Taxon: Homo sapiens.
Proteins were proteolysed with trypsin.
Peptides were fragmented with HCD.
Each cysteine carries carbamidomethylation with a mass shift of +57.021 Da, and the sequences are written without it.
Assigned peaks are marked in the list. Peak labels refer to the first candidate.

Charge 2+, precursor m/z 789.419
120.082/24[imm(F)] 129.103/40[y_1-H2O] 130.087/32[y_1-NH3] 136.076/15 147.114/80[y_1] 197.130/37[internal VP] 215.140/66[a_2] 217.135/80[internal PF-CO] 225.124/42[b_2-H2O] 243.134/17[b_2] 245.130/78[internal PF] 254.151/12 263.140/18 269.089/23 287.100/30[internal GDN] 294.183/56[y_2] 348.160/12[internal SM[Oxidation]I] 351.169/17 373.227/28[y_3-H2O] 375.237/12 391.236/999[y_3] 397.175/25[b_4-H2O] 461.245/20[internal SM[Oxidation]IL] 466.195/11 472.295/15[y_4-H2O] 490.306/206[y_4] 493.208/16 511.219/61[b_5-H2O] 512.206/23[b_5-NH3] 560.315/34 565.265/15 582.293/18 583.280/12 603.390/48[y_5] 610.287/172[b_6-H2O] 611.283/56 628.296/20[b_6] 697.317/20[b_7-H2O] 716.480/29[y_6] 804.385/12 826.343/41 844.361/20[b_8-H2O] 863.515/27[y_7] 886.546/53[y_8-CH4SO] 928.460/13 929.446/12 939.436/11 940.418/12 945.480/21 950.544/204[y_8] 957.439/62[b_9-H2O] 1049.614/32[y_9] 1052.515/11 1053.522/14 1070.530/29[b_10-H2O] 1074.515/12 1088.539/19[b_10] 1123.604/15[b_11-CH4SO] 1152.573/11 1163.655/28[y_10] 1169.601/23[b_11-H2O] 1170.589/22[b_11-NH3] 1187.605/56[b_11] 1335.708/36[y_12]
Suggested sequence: ELGDNVSM[Oxidation]ILVPFK [99%]
Calculated monoisotopic mass: 1576.8171 Da; Intensity explained: 87%; Protein's organism: Homo sapiens; Precursor neutral mass: 1576.823 Da; Residues the ladder does not order: E1-L2, G3-D4